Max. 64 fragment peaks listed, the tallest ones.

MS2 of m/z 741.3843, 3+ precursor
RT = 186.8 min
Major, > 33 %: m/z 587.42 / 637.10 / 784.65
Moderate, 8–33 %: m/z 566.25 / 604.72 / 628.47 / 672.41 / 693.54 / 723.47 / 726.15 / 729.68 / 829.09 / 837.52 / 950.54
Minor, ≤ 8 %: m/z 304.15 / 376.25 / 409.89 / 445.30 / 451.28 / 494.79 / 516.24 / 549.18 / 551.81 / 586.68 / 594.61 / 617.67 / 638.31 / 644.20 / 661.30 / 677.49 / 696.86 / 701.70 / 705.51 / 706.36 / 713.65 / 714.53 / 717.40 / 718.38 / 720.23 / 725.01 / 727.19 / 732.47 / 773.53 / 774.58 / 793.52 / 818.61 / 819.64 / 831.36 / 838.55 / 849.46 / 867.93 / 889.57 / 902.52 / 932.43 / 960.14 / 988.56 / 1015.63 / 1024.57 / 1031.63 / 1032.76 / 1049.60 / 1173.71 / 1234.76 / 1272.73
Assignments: 304.15: y2, 451.28: y3, 566.25: y4, 837.52: y7, 950.54: y8, 1049.60: y9, 1234.76: y11, 705.51: b4, 818.61: b5, 889.57: b6, 988.56: b7, 1173.71: b9, 587.42: b9^2+, 1272.73: b10, 637.10: b10^2+, 693.54: b11^2+, 793.52: b13^2+, 829.09: b14^2+, 960.14: b16^2+, 1024.57: b17^2+, 1031.63: y9-H2O, 784.65: b13-H2O^2+, 819.64: b5 isotope, 838.55: y7 isotope
Proposed peptides:
- [TMT6plex]-QM[Oxidation]AEIAVNAVLTVADM[Oxidation]ER	very strong, 99%
PTMs: a TMT 6/10/11-plex tag on the N-terminus, oxidation on M2 and oxidation on M16
Chemical formula: C90[13C]4H161N24[15N]O32S2
Matched intensity: 67%
Bond coverage: 12 of 17
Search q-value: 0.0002
Protein: T-complex protein 1 subunit epsilon (CCT5, P48643)
Organism: Homo sapiens
Neutral mass: 2221.131 Da

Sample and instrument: The sample under study is from Homo sapiens. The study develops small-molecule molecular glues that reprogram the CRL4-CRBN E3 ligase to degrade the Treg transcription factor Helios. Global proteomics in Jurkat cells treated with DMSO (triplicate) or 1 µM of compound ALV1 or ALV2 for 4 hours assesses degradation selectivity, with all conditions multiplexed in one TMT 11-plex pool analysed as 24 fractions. Sample conditions: run type: fraction series; strain: Jurkat; material: cells; health: T-cell acute lymphoblastic leukemia cell line; time: 4 hours; tmt channels: vehicle (DMSO) x3, ALV1 1 µM, ALV2 1 µM; fraction: 16. Protein digestion was performed with trypsin. The measurements used Orbitrap Fusion Lumos as the mass spectrometer and CID for fragmentation. The fragment scans are low resolution (about ±0.5 m/z).